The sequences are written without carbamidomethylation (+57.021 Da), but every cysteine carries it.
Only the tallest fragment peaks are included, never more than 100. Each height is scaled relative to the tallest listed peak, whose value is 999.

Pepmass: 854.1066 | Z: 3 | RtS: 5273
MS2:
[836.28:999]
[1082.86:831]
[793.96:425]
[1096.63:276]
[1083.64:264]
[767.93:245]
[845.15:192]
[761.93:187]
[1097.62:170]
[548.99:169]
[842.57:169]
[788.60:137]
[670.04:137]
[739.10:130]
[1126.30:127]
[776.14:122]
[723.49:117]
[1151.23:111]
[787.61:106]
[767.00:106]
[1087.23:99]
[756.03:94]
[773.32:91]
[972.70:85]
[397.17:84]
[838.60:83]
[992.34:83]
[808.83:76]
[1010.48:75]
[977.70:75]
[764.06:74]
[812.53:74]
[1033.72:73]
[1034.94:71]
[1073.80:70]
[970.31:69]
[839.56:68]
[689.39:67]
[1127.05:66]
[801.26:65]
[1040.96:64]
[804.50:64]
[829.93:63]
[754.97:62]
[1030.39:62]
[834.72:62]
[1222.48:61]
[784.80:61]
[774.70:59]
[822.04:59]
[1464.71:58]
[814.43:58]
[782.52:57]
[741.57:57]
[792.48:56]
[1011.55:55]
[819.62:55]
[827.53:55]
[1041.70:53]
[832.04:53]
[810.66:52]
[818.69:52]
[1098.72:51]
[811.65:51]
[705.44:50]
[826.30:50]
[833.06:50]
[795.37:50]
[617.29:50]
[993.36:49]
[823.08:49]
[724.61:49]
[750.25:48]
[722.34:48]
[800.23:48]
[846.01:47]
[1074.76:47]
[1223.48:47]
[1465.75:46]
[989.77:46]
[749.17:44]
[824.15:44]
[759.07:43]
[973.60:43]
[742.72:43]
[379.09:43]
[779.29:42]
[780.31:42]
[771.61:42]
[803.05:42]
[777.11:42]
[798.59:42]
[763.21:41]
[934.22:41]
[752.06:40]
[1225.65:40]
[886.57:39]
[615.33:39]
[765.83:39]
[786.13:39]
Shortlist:
1. CVHPISTQSPDLEPILRHGIQY (0.99)
Explained intensity: 39%
Cleavages seen: 14 of 21
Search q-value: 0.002
Specificity: one end was not made by the enzyme
Order not shown by the fragments: C1-V2, P4-I5, S6-T7, P10-D11, P14-I15, H18-I20
Ion assignments: 397.17 [b3], 548.99 [y9++], 617.29 [y5], 670.04 [y11++], 767.00 [y13-H2O++], 767.93 [y20+++], 773.32 [y6], 776.14 [y13++], 793.96 [b21+++], 795.37 [b7], 819.62 [y14++], 886.57 [y7], 972.70 [b17++], 977.70 [y17++], 992.34 [b9-H2O], 1010.48 [b9], 1011.55 [b9 isotope], 1082.86 [y19++], 1096.63 [y9], 1097.62 [y9 isotope], 1126.30 [b20++], 1151.23 [y20++], 1222.48 [b11], 1223.48 [b11 isotope], 1225.65 [y10], 1464.71 [b13], 1465.75 [b13 isotope]

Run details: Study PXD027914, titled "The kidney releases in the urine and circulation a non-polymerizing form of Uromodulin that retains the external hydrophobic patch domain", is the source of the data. Sample organism: Homo sapiens. Sample details: method: Orbitrap Fusion Lumos, chymotrypsin digest, CID. Digestion enzyme: chymotrypsin. Which fragmentation method? CID. Low-resolution MS/MS; allow 0.5 m/z on fragment masses.